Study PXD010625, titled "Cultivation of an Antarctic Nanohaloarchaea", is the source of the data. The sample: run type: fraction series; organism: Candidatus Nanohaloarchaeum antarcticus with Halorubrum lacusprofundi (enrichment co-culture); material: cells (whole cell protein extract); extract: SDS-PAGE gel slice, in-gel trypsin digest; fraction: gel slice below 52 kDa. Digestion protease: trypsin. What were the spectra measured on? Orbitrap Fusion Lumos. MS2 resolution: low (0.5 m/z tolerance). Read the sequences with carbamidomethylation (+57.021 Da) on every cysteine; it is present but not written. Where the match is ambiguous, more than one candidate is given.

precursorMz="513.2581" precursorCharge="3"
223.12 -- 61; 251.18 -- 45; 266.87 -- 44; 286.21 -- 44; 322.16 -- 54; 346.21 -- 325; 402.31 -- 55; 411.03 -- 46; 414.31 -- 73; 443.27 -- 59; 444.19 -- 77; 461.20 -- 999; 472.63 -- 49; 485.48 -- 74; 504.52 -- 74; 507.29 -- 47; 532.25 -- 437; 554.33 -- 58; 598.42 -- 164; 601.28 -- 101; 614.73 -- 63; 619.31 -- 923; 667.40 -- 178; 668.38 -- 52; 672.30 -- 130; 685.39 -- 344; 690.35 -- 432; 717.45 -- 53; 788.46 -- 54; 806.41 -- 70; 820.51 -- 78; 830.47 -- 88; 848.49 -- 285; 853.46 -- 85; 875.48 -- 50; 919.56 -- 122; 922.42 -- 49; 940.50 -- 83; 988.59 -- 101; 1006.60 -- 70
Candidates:
1. AKDVALSYASAN(deam)GGGR (confidence 0.99)
Modified residues: deamidation on N12
Chemical formula: C64H104N20O24
Precursor error: -0.5 ppm
Cleavages seen: 8 of 15
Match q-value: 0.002
Observed mass: 1536.752 Da
Fragment matches:
mz,ion
461.20,y5
619.31,y7
532.25,y6
690.35,y8
685.39,b7
346.21,y4
848.49,b8
667.40,b7-18
598.42,b6
672.30,y8-18
919.56,b9
988.59,b10-18
601.28,y7-18
830.47,b8-18
853.46,y9
940.50,y10
444.19,y5-17
414.31,b4
1006.60,b10
443.27,y5-18
922.42,y10-18
266.87,y6^2